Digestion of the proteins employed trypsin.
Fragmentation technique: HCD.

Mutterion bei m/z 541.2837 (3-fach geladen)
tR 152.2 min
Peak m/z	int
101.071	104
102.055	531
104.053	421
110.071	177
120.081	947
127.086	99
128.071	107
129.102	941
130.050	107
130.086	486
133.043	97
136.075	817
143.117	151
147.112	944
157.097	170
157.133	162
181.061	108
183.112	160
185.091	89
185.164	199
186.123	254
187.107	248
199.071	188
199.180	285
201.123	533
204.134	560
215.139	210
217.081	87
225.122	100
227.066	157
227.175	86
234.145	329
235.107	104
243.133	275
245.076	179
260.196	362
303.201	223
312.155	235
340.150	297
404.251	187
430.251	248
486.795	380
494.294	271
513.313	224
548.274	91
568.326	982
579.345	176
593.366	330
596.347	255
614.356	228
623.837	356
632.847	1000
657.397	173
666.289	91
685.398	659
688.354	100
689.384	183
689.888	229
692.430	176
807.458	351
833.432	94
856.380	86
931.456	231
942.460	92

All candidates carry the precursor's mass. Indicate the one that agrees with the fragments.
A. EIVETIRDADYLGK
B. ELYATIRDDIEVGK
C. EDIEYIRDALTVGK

Candidate C.

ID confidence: confident
Annotated peaks: y11++ (632.847) | y10++ (568.326) | y1 (147.112) | y1-H2O (129.102) | immonium Y (136.075) | y2 (204.134) | int TV (201.123) | a1 (102.055) | y1-NH3 (130.086) | y9++ (486.795) | y11-H2O++ (623.837) | b3-H2O (340.150) | int IE (243.133) | y2-H2O (186.123) | y2-NH3 (187.107) | y8++ (430.251) | y12++ isotope (689.888) | y3 (303.201) | int LT (215.139) | y4 (404.251) | y12++ (689.384) | b2 (245.076) | int VG (157.097) | int TV-H2O (183.112) | b2-H2O (227.066) | int IE-H2O (225.122) | a2 (217.081)